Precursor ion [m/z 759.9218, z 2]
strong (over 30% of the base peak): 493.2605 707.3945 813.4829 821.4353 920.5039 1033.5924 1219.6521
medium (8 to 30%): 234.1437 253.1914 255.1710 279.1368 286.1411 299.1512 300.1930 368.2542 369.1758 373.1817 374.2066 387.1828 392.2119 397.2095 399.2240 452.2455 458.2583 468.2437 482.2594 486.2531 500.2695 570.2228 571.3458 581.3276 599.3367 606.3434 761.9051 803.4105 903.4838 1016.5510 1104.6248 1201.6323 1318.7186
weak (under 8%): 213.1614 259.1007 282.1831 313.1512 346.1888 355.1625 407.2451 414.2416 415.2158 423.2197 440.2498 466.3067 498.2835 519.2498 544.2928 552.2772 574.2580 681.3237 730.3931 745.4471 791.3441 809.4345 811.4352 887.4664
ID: SLVDALVNTLTGTSK (very strong, 99%)
Modifications: none; Chemical formula: C65H115N17O24; Error: -0.7 ppm; Share of listed intensity explained: 70%; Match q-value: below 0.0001; Observed mass: 1517.829 Da
Assignments: 213.1614 -> int(LV), 234.1437 -> y2, 282.1831 -> b3-H2O, 286.1411 -> int(VDA), 300.1930 -> b3, 374.2066 -> y4-H2O, 392.2119 -> y4, 397.2095 -> b4-H2O, 399.2240 -> int(LVDA), 415.2158 -> b4, 452.2455 -> y9-NH3^2, 458.2583 -> a5, 468.2437 -> b5-H2O, 486.2531 -> b5, 493.2605 -> y5, 544.2928 -> y11-NH3^2, 571.3458 -> a6, 581.3276 -> b6-H2O, 599.3367 -> b6, 606.3434 -> y6, 707.3945 -> y7, 803.4105 -> y8-H2O, 821.4353 -> y8, 903.4838 -> y9-NH3, 920.5039 -> y9, 1016.5510 -> y10-NH3, 1033.5924 -> y10, 1104.6248 -> y11, 1201.6323 -> y12-H2O, 1219.6521 -> y12, 1318.7186 -> y13

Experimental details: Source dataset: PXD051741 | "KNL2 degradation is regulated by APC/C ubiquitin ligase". The sample was taken from Arabidopsis thaliana. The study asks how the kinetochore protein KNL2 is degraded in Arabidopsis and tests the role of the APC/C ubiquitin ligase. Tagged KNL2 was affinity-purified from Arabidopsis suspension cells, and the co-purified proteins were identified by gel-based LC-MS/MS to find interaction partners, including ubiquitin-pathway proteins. Conditions of this sample: extract: IgG bead affinity purification, in-gel tryptic digest. Digestion enzyme: trypsin. MS/MS acquired on maXis.